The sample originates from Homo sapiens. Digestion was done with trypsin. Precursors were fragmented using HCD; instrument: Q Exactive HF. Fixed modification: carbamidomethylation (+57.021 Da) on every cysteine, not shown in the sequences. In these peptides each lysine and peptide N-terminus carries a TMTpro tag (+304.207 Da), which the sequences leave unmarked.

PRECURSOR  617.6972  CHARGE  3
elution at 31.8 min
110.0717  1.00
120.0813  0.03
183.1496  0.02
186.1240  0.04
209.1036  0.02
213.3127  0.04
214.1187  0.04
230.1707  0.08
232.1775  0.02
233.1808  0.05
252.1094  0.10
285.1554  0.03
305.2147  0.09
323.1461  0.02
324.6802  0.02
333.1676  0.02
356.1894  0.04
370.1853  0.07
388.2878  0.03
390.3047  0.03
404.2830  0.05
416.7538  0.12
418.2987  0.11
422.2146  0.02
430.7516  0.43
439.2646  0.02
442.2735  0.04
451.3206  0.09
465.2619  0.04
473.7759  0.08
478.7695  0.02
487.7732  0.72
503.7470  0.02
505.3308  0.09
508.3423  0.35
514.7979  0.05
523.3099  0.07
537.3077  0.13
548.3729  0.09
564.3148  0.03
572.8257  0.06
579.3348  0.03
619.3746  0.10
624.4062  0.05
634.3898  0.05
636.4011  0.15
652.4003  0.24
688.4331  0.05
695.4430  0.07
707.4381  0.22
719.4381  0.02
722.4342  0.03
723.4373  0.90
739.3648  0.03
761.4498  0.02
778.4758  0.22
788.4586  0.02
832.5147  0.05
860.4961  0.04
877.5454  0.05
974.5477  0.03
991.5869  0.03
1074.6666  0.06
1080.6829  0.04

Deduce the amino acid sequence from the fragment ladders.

The 3+ precursor ion, m/z 617.6972, has neutral mass 1850.070 Da.

From a start of water plus a proton (19.018), the y ions read from the C-terminal end:
y1 451.3206: +432.3028 = K(+304.21)
y2 508.3423: +57.0217 = G
y3 636.4011: +128.0588 = Q
y4 707.4381: +71.0370 = A
y5 778.4758: +71.0377 = A
y6 877.5454: +99.0696 = V
y7 991.5869: +114.0415 = N
Interval from the last y ion to the full peptide (MH+): 859.49 = an open gap

b series, reading in from the N-terminus, initial value a proton (1.007):
b1 418.2987: +417.2914 = L/I with the terminal +304.21
b2 505.3308: +87.0321 = S
b3 652.4003: +147.0695 = F
b4 723.4373: +71.0370 = A
b5 860.4961: +137.0588 = H
b6 974.5477: +114.0516 = N

So the match is ISFAHNVAAQGK, and its mass works out to 1850.066 Da. The mass differences alone cannot distinguish L from I.

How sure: 0.99
Peak identities:
m/z 110.0717: imm. H
m/z 723.4373: b(4)+
m/z 487.7732: b(6)++
m/z 430.7516: b(5)++
m/z 508.3423: y(2)+
m/z 652.4003: b(3)+
m/z 707.4381: y(4)+
m/z 778.4758: y(5)+
m/z 636.4011: y(3)+
m/z 537.3077: b(7)++
m/z 418.2987: b(1)+
m/z 252.1094: int. HN
m/z 619.3746: y(3)-NH3+
m/z 505.3308: b(2)+
m/z 305.2147: cleaved tag
m/z 451.3206: y(1)+
m/z 695.4430: a(4)+
m/z 572.8257: b(8)++
m/z 634.3898: b(3)-H2O+
m/z 877.5454: y(6)+
m/z 624.4062: a(3)+
m/z 186.1240: int. NV-CO
m/z 214.1187: int. NV
m/z 860.4961: b(5)+
m/z 390.3047: a(1)+
m/z 991.5869: y(7)+
m/z 564.3148: b(8)-NH3++
m/z 285.1554: int. NVA
m/z 120.0813: imm. F
m/z 974.5477: b(6)+
m/z 323.1461: int. AHN
m/z 478.7695: b(6)-H2O++
m/z 422.2146: int. AHNV
m/z 209.1036: int. AH
m/z 761.4498: y(5)-NH3+